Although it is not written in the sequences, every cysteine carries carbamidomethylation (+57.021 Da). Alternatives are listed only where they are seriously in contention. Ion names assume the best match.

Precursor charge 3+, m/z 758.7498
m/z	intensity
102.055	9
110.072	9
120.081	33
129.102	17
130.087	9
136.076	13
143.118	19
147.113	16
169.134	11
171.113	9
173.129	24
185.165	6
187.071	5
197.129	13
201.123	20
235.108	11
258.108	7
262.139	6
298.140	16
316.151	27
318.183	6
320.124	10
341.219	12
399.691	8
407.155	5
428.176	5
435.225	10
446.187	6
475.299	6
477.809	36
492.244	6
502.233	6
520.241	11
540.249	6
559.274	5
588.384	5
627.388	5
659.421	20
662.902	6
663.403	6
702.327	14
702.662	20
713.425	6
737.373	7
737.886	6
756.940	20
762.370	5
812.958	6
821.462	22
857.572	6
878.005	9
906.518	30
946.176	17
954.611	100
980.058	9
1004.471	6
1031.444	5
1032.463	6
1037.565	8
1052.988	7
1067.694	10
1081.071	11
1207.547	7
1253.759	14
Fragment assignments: Imm-E 102.055; Imm-F 120.081; y1-H2O 129.102; y1-NH3 130.087; internal GL-CO 143.118; y1 147.113; internal PV-CO 169.134; internal GL 171.113; a2 173.129; internal GE 187.071; internal PV 197.129; b2 201.123; internal AGE 258.108; b3-H2O 298.140; b3 316.151; internal FGL 318.183; internal DFG 320.124; internal SDFG 407.155; y4 475.299; y9²⁺ 477.809; a5 492.244; b5-H2O 502.233; b5 520.241; y5 588.384; y12²⁺ 627.388; y6 659.421; y13²⁺ 662.902; y13²⁺ iso1 663.403; y14²⁺ 713.425; y15²⁺ 756.940; b7 762.370; y16-NH3²⁺ 812.958; y16²⁺ 821.462; y17²⁺ 878.005; y18²⁺ 906.518; y9 954.611; y19²⁺ 980.058; y20²⁺ 1037.565; y10 1067.694; y21²⁺ 1081.071; b12 1207.547; y12 1253.759
Candidate peptides: {"LSDFGLESTAGEIPVVAIRTAK": "99%"}
Modifications: none; Calculated monoisotopic mass: 2273.2267 Da; Precursor error: +0.4 ppm; Explained intensity: 77%; Bonds covered: 16 of 21; From protein: Protein disulfide-isomerase A3 (PDIA3, P30101); Residues: 311-332; Observed mass: 2273.228 Da

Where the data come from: Sample: Homo sapiens. The sample: method: Q Exactive, LC-MS/MS. How were the ions fragmented? By HCD.